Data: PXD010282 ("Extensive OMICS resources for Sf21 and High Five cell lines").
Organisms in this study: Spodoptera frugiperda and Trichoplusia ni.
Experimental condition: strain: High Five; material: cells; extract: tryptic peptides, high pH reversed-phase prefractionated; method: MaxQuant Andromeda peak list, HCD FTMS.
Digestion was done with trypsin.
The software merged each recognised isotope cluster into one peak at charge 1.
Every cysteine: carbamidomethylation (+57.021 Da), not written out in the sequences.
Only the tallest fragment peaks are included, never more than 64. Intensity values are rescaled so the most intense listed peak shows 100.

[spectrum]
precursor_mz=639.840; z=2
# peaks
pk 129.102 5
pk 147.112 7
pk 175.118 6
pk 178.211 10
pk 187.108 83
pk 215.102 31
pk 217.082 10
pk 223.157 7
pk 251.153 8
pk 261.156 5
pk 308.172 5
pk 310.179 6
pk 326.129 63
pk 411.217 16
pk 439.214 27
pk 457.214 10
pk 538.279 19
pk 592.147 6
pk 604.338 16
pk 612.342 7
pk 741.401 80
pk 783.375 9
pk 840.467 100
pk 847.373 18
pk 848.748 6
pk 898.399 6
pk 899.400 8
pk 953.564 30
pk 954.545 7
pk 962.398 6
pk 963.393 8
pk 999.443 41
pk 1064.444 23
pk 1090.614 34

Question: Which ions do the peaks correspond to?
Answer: 840.467 -> y7; 741.401 -> y6; 326.129 -> b3; 1090.614 -> y9; 953.564 -> y8; 439.214 -> b4; 538.279 -> b5; 411.217 -> a4; 604.338 -> y5; 251.153 -> HI internal; 223.157 -> HI-CO internal; 175.118 -> y1; 308.172 -> GHI internal

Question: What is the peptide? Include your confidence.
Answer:
1) MGHIVHTLTNR (confidence 0.99)

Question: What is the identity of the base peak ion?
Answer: m/z 840.467 represents y7, namely the last 7 residues (VHTLTNR), charge 1+.

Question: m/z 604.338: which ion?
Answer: The m/z 604.338 peak is y5, meaning the last 5 residues (TLTNR), charge 1+.

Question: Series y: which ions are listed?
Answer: y1, y5, y6, y7, y8 and y9.